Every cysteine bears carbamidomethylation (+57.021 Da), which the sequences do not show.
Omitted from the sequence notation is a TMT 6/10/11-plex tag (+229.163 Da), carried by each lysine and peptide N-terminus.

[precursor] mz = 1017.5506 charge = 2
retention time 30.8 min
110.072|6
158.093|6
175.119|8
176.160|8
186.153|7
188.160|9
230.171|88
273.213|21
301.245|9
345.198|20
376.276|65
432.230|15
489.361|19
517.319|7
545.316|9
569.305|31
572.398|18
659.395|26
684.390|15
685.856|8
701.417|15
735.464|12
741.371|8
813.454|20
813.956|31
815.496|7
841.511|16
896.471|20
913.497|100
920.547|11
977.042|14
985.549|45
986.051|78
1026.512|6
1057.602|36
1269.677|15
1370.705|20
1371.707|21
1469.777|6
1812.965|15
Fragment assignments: 913.497: b(6), 230.171: cleaved tag, 986.051: p-CH4SO 2+ 13C, 376.276: y(1), 985.549: p-CH4SO 2+, 1057.602: y(7)-CH4SO, 345.198: b(1), 896.471: b(6)-NH3, 489.361: y(2), 572.398: y(3)-CH4SO, 701.417: b(4), 432.230: b(2), 684.390: b(4)-NH3, 1269.677: y(9)-CH4SO, 735.464: y(4)-CH4SO, 920.547: y(6)-CH4SO, 545.316: b(3), 517.319: a(3), 110.072: Imm-H
Best hit: DSLRPDHGQYM(+15.99)IK (99%)
Molecular formula: C83[13C]8H146N22[15N]2O26S; Monoisotopic mass: 2033.0770 Da; Share of listed intensity explained: 67%; Backbone bonds with an ion: 7 of 12; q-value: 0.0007; From protein: Titin (Ttn, A2ASS6); Position in protein: 16559-16571; Protein's organism: Mus musculus; Measured neutral mass: 2033.087 Da; Order not fixed by the main ion series: P5-D6, H7-M11

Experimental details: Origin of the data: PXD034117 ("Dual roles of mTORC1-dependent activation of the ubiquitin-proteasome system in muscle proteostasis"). Sample from Mus musculus. Recorded for this sample: material: skeletal muscle. Digestion enzyme: trypsin. Data were collected on Q Exactive HF.